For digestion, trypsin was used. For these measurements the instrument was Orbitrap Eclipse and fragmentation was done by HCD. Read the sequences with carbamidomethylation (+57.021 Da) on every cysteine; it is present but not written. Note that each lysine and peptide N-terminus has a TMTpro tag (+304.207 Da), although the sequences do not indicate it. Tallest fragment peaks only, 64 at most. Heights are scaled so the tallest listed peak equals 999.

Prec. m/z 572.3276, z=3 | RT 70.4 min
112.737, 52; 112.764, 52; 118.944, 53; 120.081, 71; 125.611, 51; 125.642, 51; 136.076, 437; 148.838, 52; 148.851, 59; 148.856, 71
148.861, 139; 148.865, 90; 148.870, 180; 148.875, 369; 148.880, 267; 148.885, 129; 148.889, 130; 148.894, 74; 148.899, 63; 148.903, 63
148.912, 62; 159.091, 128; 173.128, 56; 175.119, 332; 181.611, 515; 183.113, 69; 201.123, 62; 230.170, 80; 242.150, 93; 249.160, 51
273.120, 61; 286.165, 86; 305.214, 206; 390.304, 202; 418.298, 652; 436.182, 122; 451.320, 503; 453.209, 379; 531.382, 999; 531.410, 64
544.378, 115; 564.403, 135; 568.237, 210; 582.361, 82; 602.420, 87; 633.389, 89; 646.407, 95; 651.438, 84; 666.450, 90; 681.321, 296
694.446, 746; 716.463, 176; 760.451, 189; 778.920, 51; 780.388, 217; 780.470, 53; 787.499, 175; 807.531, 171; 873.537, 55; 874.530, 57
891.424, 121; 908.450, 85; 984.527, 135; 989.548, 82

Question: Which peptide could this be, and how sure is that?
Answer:
* ILYLQVLDYDR - high, 99%

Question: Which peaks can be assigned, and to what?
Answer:
531.382,b2
694.446,b3
418.298,b1
136.076,imm(Y)
453.209,y3
175.119,y1
681.321,y5
780.388,y6
568.237,y4
305.214,intact tag
390.304,a1
807.531,b4
436.182,y3-NH3
891.424,y7-NH3
242.150,LQ internal
666.450,a3
908.450,y7
273.120,y2-NH3

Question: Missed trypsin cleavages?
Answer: It has none.

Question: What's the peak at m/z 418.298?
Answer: The peak at m/z 418.298 comes from b1, that is, the first residue (I), charge 1+.

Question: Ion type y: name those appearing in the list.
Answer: y1, y3, y4, y5, y6 and y7.